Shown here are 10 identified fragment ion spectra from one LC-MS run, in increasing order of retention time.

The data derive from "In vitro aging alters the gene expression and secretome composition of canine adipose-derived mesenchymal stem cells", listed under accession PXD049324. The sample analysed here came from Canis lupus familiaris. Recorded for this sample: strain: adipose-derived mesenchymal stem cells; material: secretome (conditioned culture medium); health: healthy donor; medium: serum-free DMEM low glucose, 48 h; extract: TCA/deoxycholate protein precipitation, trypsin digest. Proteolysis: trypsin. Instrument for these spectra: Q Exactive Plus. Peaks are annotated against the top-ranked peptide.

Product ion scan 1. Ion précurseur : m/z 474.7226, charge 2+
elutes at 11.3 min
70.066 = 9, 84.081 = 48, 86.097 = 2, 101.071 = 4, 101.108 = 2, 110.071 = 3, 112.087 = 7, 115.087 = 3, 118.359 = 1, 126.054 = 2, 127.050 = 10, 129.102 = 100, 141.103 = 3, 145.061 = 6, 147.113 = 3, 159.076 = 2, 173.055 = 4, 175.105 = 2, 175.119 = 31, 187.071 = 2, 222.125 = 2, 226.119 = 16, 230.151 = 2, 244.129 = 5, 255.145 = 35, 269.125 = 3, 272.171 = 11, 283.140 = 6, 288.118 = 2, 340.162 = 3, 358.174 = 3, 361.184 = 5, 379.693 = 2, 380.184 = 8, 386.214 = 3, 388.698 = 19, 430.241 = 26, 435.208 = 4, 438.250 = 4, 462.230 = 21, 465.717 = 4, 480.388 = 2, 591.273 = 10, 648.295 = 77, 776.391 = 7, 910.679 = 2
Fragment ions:
648.295 → y6
84.081 → immonium K-17
175.119 → y1
462.230 → y4
388.698 → y7^2+
591.273 → y5
380.184 → y7-17^2+
112.087 → immonium R-17
776.391 → y7
283.140 → b3-18
145.061 → a2
361.184 → y3
173.055 → b2
465.717 → prec-18^2+
340.162 → b4-18
358.174 → b4
288.118 → int. GET
101.108 → immonium K
379.693 → y7-18^2+
Sequence: GDKGETGER 0.99

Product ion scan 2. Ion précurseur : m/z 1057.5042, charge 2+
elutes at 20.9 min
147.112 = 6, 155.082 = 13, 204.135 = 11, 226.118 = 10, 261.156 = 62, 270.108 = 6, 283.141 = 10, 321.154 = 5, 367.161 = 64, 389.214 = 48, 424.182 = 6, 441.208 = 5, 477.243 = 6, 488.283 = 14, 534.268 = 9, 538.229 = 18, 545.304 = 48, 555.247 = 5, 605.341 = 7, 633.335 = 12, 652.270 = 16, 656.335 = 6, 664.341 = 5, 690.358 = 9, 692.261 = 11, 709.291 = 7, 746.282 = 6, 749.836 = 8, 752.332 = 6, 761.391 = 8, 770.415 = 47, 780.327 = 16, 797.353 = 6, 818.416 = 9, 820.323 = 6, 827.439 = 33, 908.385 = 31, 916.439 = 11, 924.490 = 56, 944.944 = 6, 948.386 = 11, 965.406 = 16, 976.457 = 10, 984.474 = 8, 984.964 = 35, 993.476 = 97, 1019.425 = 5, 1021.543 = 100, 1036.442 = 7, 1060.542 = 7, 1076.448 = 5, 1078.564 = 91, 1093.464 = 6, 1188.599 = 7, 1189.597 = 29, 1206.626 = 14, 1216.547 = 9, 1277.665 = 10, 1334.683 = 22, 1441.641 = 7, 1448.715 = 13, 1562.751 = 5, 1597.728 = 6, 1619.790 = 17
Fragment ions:
1021.543 → y11
993.476 → y22^2+
1078.564 → y12
367.161 → int. PGPD
261.156 → y3
924.490 → y10
389.214 → y4
545.304 → y6
770.415 → y8
984.964 → y22-17^2+
827.439 → y9
908.385 → b11
1189.597 → y13-17
1334.683 → y15
538.229 → int. PGPDGN
1619.790 → y18
780.327 → b9
1206.626 → y13
488.283 → y5
1448.715 → y16
155.082 → int. PG
204.135 → y2
916.439 → y20^2+
283.141 → b4
1277.665 → y14
226.118 → b3
534.268 → int. PPGPQG
984.474 → y22-18^2+
1441.641 → b17
1036.442 → b12
477.243 → int. PPGPQ
656.335 → y7-17
944.944 → y21^2+
1093.464 → b13
147.112 → y1
752.332 → a9
424.182 → int. PGPDG
820.323 → b10-17
270.108 → int. GPD
1076.448 → b13-17
1019.425 → b12-17
Sequence: GAPGPDGNNGAQGPPGPQGVQGGK 0.99

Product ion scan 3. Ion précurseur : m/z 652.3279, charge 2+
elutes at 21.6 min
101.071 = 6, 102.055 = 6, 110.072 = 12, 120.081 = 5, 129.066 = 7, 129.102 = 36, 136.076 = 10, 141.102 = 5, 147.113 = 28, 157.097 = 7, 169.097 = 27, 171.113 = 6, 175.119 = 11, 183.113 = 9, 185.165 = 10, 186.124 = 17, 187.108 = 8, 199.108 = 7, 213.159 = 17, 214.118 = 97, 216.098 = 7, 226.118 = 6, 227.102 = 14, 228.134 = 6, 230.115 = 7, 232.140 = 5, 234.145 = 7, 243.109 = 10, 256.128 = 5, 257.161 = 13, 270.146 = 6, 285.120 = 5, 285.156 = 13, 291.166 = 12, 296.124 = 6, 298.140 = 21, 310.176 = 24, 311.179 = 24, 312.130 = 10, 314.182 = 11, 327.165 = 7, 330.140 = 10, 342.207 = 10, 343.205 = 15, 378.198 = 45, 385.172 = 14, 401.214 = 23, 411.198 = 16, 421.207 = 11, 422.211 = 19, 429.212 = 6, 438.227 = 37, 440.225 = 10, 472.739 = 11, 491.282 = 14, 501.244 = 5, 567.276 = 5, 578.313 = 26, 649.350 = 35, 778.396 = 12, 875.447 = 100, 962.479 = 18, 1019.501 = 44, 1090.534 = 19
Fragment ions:
875.447 → y9
214.118 → b3
378.198 → y4
1019.501 → y11
438.227 → y9^2+
129.102 → y1-18
649.350 → y7
147.113 → y1
578.313 → y6
401.214 → a6
298.140 → int. PEA
1090.534 → y12
962.479 → y10
186.124 → a3
411.198 → b6-18
227.102 → int. PE
491.282 → y5
385.172 → int. SPEA
257.161 → a4
285.156 → b4
778.396 → y8
291.166 → y3
472.739 → y10-18^2+
234.145 → y2
157.097 → int. GV
216.098 → int. AGS
199.108 → int. PE-28
129.066 → int. AG
171.113 → int. VA
102.055 → immonium E
429.212 → b6
228.134 → int. GVA
101.071 → int. AG-28
501.244 → y11-18^2+
Sequence: GGVAGSPEASISGSK 0.99

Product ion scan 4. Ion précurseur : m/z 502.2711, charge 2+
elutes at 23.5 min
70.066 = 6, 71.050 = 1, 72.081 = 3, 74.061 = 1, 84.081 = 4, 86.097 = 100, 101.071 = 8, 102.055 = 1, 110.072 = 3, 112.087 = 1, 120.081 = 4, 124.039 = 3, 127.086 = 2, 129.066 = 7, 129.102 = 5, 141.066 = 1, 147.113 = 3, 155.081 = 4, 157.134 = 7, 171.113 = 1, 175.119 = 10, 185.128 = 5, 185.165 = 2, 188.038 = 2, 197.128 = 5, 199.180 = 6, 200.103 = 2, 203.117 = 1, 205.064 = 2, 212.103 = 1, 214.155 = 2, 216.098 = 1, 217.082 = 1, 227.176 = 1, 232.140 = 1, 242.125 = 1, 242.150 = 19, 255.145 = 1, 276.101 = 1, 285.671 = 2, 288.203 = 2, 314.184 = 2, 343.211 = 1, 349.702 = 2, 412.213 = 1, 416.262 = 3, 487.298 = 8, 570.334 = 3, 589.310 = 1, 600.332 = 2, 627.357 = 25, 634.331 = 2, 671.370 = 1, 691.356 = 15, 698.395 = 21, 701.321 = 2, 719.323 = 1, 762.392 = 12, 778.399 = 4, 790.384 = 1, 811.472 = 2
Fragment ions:
86.097 → immonium L/I
627.357 → y6-64
698.395 → y7-64
242.150 → b3
691.356 → y6
762.392 → y7
175.119 → y1
487.298 → y4
101.071 → a2
157.134 → int. AL-28
129.066 → b2
185.128 → int. AL
416.262 → y3
570.334 → y5-64
288.203 → y2
634.331 → y5
214.155 → a3
200.103 → int. AQ
205.064 → int. GM(+15.99)
276.101 → int. AGM(+15.99)
112.087 → immonium R-17
Sequence: GALAGM(+15.99)AQLR 0.99

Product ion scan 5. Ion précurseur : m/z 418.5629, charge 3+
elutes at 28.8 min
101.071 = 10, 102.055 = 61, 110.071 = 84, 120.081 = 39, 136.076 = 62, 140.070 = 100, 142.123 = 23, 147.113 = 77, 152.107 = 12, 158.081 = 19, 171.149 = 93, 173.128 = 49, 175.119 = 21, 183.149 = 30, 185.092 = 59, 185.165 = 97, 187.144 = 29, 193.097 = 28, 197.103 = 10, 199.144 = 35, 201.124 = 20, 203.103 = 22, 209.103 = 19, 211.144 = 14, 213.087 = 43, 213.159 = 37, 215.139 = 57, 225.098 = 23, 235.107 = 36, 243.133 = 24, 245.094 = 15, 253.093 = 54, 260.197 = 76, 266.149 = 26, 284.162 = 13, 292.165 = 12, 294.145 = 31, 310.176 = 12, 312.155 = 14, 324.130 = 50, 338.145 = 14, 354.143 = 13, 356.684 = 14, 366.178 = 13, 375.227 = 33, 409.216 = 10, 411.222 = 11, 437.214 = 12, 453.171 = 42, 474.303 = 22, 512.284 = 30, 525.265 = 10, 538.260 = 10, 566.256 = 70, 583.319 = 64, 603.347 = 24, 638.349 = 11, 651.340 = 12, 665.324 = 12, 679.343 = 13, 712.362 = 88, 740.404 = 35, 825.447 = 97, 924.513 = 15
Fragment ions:
825.447 → y7
712.362 → y6
110.071 → immonium H
147.113 → y1
260.197 → y2
583.319 → y5
102.055 → a1
324.130 → int. AHD
213.087 → b2-18
453.171 → int. EAHD
375.227 → y3
512.284 → y4
203.103 → a2
924.513 → y8
356.684 → y6^2+
312.155 → b3-18
338.145 → int. EAH
366.178 → int. HDL
292.165 → y5^2+
437.214 → int. AHDL
411.222 → b4-18
Sequence: ETVVLEAHDLK 0.99

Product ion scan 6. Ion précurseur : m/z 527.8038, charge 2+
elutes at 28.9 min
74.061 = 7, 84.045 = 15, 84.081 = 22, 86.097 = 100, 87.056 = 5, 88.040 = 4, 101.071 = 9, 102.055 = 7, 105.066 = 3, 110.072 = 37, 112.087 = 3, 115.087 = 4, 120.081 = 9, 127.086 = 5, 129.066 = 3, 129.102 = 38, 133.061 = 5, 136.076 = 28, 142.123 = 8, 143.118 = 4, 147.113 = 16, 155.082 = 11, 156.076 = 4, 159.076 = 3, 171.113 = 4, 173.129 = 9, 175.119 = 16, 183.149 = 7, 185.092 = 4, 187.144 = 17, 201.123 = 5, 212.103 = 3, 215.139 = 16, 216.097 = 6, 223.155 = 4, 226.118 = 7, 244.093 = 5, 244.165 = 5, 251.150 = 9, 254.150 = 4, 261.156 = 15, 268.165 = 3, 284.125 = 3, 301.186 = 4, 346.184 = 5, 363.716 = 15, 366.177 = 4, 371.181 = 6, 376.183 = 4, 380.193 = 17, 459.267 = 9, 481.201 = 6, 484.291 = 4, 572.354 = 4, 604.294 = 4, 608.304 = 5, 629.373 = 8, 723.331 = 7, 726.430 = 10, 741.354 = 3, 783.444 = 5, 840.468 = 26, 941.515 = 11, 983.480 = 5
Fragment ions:
86.097 → immonium L/I
840.468 → y9
187.144 → a2
215.139 → b2
175.119 → y1
363.716 → y7^2+
941.515 → y10
726.430 → y7
459.267 → y4
629.373 → y6
74.061 → immonium T
216.097 → int. TGG
346.184 → y3
783.444 → y8
244.165 → a3
87.056 → immonium N
254.150 → b3-18
572.354 → y5
268.165 → int. PGL
112.087 → immonium R-17
212.103 → int. GGP
Sequence: ITGGPGLINGR 0.99

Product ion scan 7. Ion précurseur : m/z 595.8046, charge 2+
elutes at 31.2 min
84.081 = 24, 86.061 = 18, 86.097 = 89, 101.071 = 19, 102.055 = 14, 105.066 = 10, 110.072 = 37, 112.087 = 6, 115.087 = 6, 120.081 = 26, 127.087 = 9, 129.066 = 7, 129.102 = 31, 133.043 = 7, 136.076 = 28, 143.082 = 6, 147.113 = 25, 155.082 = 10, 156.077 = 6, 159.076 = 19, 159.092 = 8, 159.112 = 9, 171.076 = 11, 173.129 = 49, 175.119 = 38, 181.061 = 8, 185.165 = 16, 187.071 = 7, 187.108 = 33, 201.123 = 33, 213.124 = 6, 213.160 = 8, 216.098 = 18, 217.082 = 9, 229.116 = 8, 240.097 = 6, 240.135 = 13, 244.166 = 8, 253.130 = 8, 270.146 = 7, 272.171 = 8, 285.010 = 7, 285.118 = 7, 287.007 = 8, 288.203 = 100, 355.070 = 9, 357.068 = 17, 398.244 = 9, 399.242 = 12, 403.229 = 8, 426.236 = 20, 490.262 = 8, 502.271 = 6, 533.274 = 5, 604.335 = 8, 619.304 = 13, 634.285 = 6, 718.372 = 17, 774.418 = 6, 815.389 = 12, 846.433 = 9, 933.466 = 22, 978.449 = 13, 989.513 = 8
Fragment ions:
288.203 → y2
86.097 → immonium L/I
175.119 → y1
933.466 → y8
101.071 → immonium Q
159.076 → b2
718.372 → y6
102.055 → immonium E
240.135 → b3-18
619.304 → y5
846.433 → y7
403.229 → y3
490.262 → y4
112.087 → immonium R-17
Sequence: ASVSQVESDLR 0.99

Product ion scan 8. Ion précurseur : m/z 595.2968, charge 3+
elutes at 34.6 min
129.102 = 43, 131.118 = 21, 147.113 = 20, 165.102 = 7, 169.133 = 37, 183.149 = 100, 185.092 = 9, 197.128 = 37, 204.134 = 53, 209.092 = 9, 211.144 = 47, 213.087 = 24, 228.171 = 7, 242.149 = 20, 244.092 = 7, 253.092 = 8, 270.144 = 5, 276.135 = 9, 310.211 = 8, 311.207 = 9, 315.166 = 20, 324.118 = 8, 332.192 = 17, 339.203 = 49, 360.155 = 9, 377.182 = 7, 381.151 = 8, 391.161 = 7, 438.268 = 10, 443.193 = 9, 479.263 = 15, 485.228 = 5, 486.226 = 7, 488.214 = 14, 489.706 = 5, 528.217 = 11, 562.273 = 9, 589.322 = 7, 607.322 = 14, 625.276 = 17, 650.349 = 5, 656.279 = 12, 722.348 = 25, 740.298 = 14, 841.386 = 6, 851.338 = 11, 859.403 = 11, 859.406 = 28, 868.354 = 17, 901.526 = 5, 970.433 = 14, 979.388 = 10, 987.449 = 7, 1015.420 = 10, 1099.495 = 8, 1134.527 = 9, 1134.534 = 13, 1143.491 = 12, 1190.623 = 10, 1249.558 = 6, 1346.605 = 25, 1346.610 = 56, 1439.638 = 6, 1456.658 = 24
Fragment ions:
183.149 → int. PL-28
1346.610 → y11
204.134 → y2
339.203 → int. PLQ
211.144 → int. PL
129.102 → y1-18
169.133 → a2
197.128 → b2
859.406 → y7
722.348 → y6
1456.658 → y12-18
213.087 → int. PD
147.113 → y1
242.149 → int. LQ
315.166 → y3-17
332.192 → y3
625.276 → y10^2+
479.263 → y4
607.322 → y5
970.433 → y8-17
740.298 → int. PDFQHD
488.214 → int. QPDF
1134.534 → y9
528.217 → int. DFQH
438.268 → b4
276.135 → int. FQ
360.155 → int. PDF
185.092 → int. PD-28
562.273 → y14^3+
253.092 → int. HD
381.151 → int. QHD
310.211 → b3
244.092 → int. DQ
987.449 → y8
391.161 → int. DFQ
841.386 → y7-18
1249.558 → y10
485.228 → y8-18^2+
650.349 → b6
Sequence: VPLQPDFQHDQFQGK 0.99

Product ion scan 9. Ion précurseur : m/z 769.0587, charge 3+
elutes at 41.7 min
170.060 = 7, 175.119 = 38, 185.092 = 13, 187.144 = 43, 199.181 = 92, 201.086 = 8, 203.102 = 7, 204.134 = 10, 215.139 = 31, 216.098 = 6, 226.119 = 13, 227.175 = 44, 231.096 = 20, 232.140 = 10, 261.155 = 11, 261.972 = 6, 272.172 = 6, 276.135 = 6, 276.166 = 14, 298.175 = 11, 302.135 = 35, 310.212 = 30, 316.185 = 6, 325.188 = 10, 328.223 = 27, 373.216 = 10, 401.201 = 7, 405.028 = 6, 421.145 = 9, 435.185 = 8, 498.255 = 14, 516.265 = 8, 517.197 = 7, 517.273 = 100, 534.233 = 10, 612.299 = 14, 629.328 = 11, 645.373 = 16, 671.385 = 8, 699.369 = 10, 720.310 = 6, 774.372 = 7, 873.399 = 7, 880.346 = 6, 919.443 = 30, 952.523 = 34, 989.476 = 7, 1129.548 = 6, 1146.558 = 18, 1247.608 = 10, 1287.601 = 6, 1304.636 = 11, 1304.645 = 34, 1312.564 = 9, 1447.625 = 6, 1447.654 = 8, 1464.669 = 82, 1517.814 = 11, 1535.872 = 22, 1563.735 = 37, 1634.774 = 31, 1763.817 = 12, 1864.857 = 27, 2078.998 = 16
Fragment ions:
517.273 → y5
199.181 → a2
1464.669 → y13
227.175 → b2
187.144 → int. IT-28
175.119 → y1
1563.735 → y14
302.135 → int. TEA
215.139 → int. IT
1634.774 → y15
310.212 → b3-18
919.443 → y8
1864.857 → y17
328.223 → b3
231.096 → int. TE
1146.558 → y10
2078.998 → y19
645.373 → y6
1763.817 → y16
298.175 → int. TLT-18
1304.636 → y12
1247.608 → y11
232.140 → y2
201.086 → int. EA
1447.654 → y13-17
989.476 → y18^2+
401.201 → int. TEAV
203.102 → int. TE-28
873.399 → y16-18^2+
1287.601 → y12-17
316.185 → int. TLT
1129.548 → y10-17
216.098 → int. TN
Sequence: IITLTEAVC(+57.02)GTNLC(+57.02)NKPTSGR 0.99

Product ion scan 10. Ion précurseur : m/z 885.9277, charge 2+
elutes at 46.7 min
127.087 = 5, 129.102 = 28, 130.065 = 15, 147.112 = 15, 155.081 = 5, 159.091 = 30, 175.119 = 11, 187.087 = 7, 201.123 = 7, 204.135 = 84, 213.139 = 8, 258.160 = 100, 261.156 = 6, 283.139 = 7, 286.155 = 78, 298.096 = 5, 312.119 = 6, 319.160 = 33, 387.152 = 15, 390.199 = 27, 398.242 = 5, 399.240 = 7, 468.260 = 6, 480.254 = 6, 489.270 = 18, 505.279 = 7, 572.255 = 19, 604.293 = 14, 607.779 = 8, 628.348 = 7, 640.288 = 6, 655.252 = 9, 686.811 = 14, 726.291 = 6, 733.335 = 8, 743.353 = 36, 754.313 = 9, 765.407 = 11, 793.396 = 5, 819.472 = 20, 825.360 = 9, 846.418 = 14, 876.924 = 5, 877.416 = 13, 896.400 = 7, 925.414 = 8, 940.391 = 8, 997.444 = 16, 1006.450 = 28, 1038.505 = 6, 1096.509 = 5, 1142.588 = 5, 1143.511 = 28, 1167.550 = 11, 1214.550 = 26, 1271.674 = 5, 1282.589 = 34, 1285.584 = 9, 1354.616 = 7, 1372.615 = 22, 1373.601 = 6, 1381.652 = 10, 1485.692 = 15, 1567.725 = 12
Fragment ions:
258.160 → a2
204.135 → y2
286.155 → b2
743.353 → y14^2+
1282.589 → b11
319.160 → y3
159.091 → immonium W
129.102 → y1-18
1143.511 → y10
1006.450 → y9
390.199 → y4
1214.550 → y11
1372.615 → y13
572.255 → y10^2+
489.270 → y5
1485.692 → y14
147.112 → y1
686.811 → y13^2+
604.293 → y6
846.418 → y8
877.416 → prec-17^2+
1567.725 → b14
765.407 → b7
1167.550 → b10
1381.652 → b12
1285.584 → y12
733.335 → y7
607.779 → y11^2+
1354.616 → y13-18
399.240 → b3
201.123 → int. LS
628.348 → b6
468.260 → b4-18
1038.505 → b9
298.096 → int. HC(+57.02)
876.924 → prec-18^2+
Sequence: WVLSAAHC(+57.02)LEDVADGK 0.99